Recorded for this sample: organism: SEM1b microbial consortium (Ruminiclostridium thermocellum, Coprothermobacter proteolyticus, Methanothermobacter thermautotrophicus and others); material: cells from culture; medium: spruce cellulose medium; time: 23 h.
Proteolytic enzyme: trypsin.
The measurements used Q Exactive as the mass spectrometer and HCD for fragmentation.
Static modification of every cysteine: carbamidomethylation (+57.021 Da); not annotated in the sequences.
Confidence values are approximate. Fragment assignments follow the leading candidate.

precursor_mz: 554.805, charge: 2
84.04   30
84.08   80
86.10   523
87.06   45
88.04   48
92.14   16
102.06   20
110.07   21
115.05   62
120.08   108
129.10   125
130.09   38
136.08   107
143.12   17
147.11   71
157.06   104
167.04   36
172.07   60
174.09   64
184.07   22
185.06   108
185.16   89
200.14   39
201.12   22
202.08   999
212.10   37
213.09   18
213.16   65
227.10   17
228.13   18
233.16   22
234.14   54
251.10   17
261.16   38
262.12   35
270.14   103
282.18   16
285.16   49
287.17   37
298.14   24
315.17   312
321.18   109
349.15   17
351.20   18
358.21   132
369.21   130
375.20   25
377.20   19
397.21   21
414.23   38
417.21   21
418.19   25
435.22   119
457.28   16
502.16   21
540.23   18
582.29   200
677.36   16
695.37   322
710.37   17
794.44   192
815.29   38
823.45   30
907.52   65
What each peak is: 84.08 immonium K-NH3; 86.10 immonium L/I; 87.06 immonium N; 120.08 immonium F; 129.10 y1-H2O+; 130.09 y1-NH3+; 147.11 y1+; 174.09 a2+; 184.07 b2-H2O+; 185.06 b2-NH3+; 185.16 internal LV-CO; 200.14 internal NL-CO; 202.08 b2+; 213.16 internal LV; 228.13 internal NL; 233.16 internal IF-CO; 234.14 y2+; 261.16 internal IF; 262.12 internal FN; 287.17 a3+; 298.14 b3-NH3+; 315.17 b3+; 321.18 y3+; 349.15 internal FNS; 375.20 internal IFN; 397.21 b4-NH3+; 414.23 b4+; 417.21 y4-H2O+; 418.19 y4-NH3+; 435.22 y4+; 582.29 y5+; 677.36 y6-H2O+; 695.37 y6+; 794.44 y7+; 907.52 y8+
Candidate: SNLVIFNSSK
Reliability: very high, 99%
Modified residues: none | Matched intensity: 77% | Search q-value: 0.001 | From protein: Extracellular solute-binding protein family 1 (Cthe_1020, A3DE73) | Species: Acetivibrio thermocellus | Precursor neutral mass: 1107.595 Da | Peptide ends: one end was not made by the enzyme | Residues the ladder does not order: S1-N2